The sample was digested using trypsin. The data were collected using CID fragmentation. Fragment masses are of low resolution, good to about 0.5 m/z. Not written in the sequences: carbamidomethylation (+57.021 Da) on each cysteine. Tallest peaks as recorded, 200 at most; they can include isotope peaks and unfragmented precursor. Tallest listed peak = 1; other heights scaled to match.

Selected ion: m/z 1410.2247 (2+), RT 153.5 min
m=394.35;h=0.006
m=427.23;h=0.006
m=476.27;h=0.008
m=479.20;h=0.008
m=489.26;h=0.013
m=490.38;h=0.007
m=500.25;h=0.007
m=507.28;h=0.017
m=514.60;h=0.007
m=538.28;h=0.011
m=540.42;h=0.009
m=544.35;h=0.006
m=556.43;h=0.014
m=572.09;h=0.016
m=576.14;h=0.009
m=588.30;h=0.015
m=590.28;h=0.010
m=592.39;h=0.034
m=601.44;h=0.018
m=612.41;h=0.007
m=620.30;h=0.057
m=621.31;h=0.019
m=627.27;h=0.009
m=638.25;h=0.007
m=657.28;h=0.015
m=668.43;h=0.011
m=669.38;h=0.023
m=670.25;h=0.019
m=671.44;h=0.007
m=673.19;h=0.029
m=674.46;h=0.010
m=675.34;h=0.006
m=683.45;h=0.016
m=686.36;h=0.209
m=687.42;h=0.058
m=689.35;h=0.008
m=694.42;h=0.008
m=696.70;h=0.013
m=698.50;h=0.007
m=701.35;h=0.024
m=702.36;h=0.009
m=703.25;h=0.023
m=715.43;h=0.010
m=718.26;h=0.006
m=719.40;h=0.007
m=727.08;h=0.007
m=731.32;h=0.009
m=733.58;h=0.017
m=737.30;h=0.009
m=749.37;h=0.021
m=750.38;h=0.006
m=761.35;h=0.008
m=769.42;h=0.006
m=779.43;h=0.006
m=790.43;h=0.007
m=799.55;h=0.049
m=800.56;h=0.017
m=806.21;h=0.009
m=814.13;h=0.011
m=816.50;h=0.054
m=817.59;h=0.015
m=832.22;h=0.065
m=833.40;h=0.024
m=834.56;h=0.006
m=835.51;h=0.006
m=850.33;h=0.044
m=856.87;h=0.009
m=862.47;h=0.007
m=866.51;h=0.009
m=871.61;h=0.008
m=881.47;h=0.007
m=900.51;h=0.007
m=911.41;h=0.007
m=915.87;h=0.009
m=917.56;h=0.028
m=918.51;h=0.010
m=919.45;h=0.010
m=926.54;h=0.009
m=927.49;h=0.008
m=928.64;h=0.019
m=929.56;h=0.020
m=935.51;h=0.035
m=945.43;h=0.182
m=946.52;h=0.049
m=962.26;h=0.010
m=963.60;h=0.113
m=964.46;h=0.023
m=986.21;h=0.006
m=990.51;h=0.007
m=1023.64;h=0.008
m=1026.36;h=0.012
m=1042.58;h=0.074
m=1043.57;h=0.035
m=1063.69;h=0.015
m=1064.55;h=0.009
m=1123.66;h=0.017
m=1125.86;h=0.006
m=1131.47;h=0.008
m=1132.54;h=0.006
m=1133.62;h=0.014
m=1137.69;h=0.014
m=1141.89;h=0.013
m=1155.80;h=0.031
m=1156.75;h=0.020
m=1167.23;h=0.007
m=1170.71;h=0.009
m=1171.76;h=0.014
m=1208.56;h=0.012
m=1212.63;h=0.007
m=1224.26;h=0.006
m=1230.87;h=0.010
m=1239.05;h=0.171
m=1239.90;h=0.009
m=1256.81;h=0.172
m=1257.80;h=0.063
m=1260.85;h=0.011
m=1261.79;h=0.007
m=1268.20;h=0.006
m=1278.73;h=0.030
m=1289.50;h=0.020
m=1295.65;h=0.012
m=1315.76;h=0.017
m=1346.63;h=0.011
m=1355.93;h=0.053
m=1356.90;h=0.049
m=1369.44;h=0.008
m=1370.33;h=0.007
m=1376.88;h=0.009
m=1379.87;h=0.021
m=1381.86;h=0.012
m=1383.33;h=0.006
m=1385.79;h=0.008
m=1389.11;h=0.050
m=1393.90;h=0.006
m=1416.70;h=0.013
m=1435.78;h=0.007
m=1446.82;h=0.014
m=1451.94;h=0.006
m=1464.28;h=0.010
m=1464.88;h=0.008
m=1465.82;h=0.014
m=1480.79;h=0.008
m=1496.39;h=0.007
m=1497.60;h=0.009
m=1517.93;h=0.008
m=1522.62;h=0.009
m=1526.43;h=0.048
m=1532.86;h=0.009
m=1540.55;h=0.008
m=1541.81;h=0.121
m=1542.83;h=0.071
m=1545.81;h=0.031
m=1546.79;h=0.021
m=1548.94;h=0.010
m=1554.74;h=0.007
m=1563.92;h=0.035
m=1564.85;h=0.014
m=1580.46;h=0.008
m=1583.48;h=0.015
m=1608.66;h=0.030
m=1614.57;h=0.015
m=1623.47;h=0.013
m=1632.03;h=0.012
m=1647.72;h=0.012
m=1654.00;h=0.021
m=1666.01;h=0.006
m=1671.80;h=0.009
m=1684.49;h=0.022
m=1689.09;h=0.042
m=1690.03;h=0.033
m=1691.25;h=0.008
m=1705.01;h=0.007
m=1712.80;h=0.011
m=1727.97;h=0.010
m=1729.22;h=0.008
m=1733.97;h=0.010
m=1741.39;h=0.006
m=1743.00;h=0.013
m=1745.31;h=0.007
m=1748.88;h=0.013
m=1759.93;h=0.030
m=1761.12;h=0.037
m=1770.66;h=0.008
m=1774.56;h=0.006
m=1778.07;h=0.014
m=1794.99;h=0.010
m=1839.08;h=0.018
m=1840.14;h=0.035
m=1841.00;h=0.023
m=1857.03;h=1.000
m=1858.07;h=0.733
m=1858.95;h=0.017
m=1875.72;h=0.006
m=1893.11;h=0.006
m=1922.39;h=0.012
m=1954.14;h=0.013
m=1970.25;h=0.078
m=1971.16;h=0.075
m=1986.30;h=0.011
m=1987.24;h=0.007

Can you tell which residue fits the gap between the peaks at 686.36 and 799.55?
A difference of 113.19 is observed; it matches leucine or isoleucine (L/I), residue mass 113.08.

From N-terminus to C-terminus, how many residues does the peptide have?
Peptide length = 25 residues.

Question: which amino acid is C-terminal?
Lysine, i.e. K.

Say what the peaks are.
686.36 y7, 799.55 y8, 1155.80 y11, 1256.81 y12, 1355.93 y13, 1541.81 y14, 1689.09 y15, 1857.03 y17, 1970.25 y18, 1239.05 y22(2+), 850.33 b7, 963.60 b8, 1278.73 b11, 1563.92 b13, 1840.14 y17-NH3, 701.35 b6-H2O, 945.43 b8-H2O, 1545.81 b13-H2O, 935.51 a8, 687.42 y7 M+1, 702.36 b6-H2O M+1, 800.56 y8 M+1, 946.52 b8-H2O M+1, 964.46 b8 M+1, 1156.75 y11 M+1, 1257.80 y12 M+1, 1356.90 y13 M+1, 1542.83 y14 M+1, 1546.79 b13-H2O M+1, 1564.85 b13 M+1, 1690.03 y15 M+1, 1841.00 y17-NH3 M+1, 1858.07 y17 M+1, 1971.16 y18 M+1

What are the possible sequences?
- ETLPDYMIPAFWVTLNELPVTANGK, very high, 99%

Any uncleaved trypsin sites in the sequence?
Count: 0.

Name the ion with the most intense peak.
The signal at m/z 1857.03 corresponds to y17, namely the last 17 residues (PAFWVTLNELPVTANGK), charge 1+.

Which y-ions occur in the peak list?
y7, y8, y11, y12, y13, y14, y15, y17, y18 and y22.

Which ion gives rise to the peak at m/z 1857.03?
The peak at m/z 1857.03 is assigned to y17, which represents the last 17 residues (PAFWVTLNELPVTANGK), charge 1+.